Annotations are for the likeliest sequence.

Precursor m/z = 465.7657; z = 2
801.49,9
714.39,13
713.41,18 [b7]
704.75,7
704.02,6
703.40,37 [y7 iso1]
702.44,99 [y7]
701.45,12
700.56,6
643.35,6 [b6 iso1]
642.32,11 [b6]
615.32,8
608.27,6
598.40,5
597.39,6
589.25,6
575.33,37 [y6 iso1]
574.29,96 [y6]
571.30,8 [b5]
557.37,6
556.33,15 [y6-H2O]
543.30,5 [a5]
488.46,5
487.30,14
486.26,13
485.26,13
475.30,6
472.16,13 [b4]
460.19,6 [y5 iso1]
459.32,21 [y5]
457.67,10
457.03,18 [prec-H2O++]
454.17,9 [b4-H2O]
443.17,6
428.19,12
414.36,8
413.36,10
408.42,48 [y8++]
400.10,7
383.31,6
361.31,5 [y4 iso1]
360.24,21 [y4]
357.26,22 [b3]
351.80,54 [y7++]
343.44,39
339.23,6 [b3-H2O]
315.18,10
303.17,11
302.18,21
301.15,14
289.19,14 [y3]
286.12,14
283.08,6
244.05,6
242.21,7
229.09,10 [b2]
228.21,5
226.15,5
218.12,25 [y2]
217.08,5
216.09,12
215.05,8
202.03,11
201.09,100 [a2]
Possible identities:
- DLKDVAAAK - 99%
Theoretical neutral mass: 929.5182 Da
Share of listed intensity explained: 65%
Neutral mass: 929.517 Da
Specificity: one end was not made by the enzyme

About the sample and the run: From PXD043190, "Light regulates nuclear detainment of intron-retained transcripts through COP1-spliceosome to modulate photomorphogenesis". Species: Arabidopsis thaliana. Conditions of this sample: genotype: DCS5 overexpression (YFP tag); treatment: immunoprecipitation bait DCS5 (YFP tag). enzyme=trypsin. Peptides were fragmented with HCD and the spectra were recorded on Orbitrap Fusion. The fragment scans are low resolution (about ±0.5 m/z).